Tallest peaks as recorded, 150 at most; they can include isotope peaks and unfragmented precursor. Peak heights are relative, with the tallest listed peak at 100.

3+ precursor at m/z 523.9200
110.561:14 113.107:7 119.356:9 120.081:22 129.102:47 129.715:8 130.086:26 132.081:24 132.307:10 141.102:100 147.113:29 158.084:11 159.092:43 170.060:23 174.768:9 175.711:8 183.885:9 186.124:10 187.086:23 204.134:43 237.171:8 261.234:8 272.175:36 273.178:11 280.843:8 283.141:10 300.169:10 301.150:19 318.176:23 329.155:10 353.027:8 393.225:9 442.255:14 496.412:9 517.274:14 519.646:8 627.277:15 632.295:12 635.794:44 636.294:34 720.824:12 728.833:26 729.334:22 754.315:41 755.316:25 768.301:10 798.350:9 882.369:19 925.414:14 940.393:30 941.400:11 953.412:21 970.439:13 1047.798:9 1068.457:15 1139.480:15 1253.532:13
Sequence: LWGDRYFDQANGK (99%)
Modified residues: none | Explained intensity: 45% | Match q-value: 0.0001 | Order not shown by the fragments: G3-F7, Q9-A10
Ion assignments: 120.081 [imm(F)], 129.102 [y1-H2O], 130.086 [y1-NH3], 147.113 [y1], 159.092 [imm(W)], 186.124 [y2-H2O], 204.134 [y2], 272.175 [a2], 273.178 [a2+i], 300.169 [b2], 301.150 [y3-NH3], 318.176 [y3], 329.155 [GDR internal], 517.274 [y5], 627.277 [y11-NH3²⁺], 632.295 [y6], 635.794 [y11²⁺], 636.294 [y11²⁺+i], 728.833 [y12²⁺], 729.334 [y12²⁺+i]

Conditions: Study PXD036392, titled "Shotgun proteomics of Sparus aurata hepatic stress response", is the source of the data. In terms of species, the sample is from Sparus aurata. Recorded for this sample: material: liver; trial: net handling; time: 45 days. Proteins were subjected to digestion with trypsin. Analysis was carried out on Q Exactive.